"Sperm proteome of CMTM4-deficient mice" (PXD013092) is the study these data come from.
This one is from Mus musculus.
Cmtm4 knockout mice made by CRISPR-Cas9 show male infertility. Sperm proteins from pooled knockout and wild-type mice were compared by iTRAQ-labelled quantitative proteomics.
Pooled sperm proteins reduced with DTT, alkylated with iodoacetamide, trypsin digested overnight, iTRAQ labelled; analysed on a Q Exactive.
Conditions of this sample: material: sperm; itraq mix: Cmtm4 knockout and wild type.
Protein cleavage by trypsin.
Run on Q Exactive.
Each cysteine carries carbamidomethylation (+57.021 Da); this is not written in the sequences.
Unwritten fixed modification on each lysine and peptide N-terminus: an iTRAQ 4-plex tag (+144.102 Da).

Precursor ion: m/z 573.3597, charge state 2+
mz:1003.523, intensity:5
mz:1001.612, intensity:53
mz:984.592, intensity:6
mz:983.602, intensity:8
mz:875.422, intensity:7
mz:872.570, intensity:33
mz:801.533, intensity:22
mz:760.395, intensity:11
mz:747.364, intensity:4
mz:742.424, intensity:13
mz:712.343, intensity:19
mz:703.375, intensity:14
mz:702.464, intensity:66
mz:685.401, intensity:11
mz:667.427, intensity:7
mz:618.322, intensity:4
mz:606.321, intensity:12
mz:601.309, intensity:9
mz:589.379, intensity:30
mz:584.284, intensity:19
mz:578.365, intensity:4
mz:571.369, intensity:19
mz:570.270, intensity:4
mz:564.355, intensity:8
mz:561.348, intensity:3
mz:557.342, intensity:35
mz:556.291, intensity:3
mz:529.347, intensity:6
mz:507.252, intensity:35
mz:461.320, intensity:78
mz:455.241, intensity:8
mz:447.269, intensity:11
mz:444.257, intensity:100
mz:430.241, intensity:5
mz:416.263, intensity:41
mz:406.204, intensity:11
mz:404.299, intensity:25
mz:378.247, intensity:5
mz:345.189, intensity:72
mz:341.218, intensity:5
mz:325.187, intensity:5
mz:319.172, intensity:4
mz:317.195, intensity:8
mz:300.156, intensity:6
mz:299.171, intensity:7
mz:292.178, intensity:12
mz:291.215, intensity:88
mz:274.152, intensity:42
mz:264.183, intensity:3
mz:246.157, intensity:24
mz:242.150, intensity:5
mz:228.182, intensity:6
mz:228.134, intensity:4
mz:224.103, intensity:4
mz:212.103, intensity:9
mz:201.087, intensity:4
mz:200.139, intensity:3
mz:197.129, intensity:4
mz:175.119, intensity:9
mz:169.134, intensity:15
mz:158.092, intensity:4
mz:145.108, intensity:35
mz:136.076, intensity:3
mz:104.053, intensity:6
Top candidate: EAVLQGLK
ID confidence: very high
Other possibilities: -
PTMs: only the fixed ones | Molecular formula: C46[13C]6H92N12[15N]2O14 | Calculated monoisotopic mass: 1144.7059 Da | Intensity explained: 68% | Bond coverage: 7 of 7 | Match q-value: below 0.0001 | Species: Mus musculus
Marked peaks: 145.108 (cleaved tag), 242.150 (int LQ), 246.157 (a(1)), 274.152 (b(1)), 291.215 (y(1)), 299.171 (int LQG), 317.195 (a(2)), 341.218 (int VLQ), 345.189 (b(2)), 404.299 (y(2)), 416.263 (a(3)), 444.257 (b(3)), 461.320 (y(3)), 529.347 (a(4)), 557.342 (b(4)), 564.355 (precursor-H2O^2+), 571.369 (y(4)-H2O), 589.379 (y(4)), 685.401 (b(5)), 702.464 (y(5)), 742.424 (b(6)), 801.533 (y(6)), 872.570 (y(7))